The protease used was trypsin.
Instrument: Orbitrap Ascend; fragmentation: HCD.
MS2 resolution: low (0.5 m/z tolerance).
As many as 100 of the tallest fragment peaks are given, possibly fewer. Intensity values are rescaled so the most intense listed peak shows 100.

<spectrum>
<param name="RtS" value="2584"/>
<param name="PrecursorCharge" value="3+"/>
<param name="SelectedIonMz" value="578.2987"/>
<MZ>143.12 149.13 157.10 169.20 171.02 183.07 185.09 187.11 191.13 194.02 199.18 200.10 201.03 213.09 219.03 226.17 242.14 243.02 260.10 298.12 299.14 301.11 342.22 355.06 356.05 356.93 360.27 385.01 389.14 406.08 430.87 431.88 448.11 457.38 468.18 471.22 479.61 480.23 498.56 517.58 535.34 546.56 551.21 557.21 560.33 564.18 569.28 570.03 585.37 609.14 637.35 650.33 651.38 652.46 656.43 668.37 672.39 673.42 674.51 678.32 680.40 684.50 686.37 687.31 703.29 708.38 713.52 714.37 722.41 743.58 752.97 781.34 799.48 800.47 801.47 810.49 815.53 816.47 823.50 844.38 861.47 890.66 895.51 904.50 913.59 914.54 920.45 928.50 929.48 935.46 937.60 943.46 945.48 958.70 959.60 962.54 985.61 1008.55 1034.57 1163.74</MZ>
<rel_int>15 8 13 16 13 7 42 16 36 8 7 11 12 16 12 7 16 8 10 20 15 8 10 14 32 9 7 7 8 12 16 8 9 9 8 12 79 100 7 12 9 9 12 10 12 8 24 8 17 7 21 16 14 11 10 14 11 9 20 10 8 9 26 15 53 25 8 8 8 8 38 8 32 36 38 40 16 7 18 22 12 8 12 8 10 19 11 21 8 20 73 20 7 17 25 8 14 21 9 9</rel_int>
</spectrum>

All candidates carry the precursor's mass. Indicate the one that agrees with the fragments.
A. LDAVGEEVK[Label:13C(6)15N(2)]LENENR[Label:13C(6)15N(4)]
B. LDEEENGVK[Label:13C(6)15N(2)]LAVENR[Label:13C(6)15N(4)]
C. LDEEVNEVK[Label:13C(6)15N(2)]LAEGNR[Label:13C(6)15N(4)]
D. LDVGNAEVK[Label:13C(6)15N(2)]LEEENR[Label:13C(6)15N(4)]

The answer is D, LDVGNAEVK[Label:13C(6)15N(2)]LEEENR[Label:13C(6)15N(4)]. The matched b and y ions number 7 for A, 5 for B, 9 for C and 16 for D.

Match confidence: 99%
Assigned peaks: {"185.09": "y1 +R[Label:13C(6)15N(4)]", "557.21": "y4 +EEN", "686.37": "y5 +E", "799.48": "y6 +L", "935.46": "y7 +K[Label:13C(6)15N(2)]", "1034.57": "y8 +V", "1163.74": "y9 +E", "703.29": "y12^2 +GNA", "752.97": "y13^2 +V", "810.49": "y14^2 +D", "385.01": "b4", "781.34": "y6-H2O or b8-NH3", "687.31": "y5 13C"}